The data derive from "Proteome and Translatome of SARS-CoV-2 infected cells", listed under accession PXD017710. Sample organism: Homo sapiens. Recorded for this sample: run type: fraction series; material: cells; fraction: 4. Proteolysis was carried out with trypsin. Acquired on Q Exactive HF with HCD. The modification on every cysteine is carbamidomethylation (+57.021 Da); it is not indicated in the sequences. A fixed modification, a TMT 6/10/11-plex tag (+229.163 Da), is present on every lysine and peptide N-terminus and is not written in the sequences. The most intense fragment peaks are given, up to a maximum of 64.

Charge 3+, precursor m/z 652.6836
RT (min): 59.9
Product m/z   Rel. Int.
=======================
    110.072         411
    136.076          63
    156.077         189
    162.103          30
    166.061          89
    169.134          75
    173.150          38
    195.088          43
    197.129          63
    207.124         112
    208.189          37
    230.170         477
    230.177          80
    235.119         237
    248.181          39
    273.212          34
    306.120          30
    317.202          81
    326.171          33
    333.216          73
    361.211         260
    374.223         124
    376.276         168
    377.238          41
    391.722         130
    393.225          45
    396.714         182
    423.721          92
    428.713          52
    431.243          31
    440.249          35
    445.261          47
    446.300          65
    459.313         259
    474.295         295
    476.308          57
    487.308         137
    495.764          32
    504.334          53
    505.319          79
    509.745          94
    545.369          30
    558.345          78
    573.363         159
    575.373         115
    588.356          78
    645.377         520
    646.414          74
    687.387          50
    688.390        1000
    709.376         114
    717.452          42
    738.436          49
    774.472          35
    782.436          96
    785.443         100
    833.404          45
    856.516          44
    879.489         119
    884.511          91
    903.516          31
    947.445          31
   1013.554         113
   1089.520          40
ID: MIVDPVEPHGEM(ox)K (95%); or MIVDPVEPHGM(ox)EK (5%)
These differ by one swap of neighbours.
Modified residues: oxidation on M12 | Calculated mass: 1955.0262 Da | Precursor mass error: +1.4 ppm | Share of listed intensity explained: 62% | Bond coverage: 10 of 12 | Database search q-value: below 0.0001 | Source protein: Transcription intermediary factor 1-beta (TRIM28, Q13263) | Taxon: Homo sapiens | Precursor neutral mass: 1955.029 Da | Order taken from the database: G10-M12
Fragment ions (top candidate): y1 376.276; y4 709.376; y5 2+ 423.721; b1 361.211; b2 474.295; b3 573.363; b4 688.390; b5 785.443; b6 884.511; b7 1013.554; y2-CH4SO 459.313; y3-CH4SO 588.356; y4-CH4SO 645.377; y5-CH4SO 782.436; y5-CH4SO 2+ 391.722; y6-CH4SO 879.489; a1 333.216; a2 446.300; a3 545.369; a6 856.516; PVE internal 326.171; immonium H 110.072; cleaved tag 230.170